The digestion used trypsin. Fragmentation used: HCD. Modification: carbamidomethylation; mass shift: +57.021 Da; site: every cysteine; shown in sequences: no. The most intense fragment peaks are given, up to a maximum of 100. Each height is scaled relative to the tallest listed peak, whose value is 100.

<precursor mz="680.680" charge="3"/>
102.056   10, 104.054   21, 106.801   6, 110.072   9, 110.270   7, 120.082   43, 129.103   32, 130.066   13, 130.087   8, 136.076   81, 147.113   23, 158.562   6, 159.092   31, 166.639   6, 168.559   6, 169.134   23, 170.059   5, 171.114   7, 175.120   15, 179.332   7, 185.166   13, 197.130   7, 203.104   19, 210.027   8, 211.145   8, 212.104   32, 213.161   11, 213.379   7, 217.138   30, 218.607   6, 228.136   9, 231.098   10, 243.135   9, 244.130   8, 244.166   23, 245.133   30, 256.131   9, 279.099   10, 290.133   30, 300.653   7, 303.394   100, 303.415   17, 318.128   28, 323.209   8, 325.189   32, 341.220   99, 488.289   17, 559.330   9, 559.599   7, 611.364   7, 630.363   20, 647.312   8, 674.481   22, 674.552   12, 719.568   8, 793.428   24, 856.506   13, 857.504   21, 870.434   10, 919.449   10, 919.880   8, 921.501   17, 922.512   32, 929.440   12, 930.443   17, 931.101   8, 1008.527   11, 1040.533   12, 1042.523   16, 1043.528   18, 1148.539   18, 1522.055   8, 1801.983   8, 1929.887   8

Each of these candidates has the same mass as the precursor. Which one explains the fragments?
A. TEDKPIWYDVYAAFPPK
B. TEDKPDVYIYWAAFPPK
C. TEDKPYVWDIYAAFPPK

Best fit: A

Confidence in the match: very strong, 99%
Fragment matches:
Imm-E: 102.056
Imm-F: 120.082
y1-H2O: 129.103
y1-NH3: 130.087
Imm-Y: 136.076
y1: 147.113
Imm-W: 159.092
y3++: 171.114
a2: 203.104
b2: 231.098
y2: 244.166
a3: 318.128
y3-H2O: 323.209
y3: 341.220
y4: 488.289
y5: 559.330
y6: 630.363
y7: 793.428
b7: 870.434
b9: 1148.539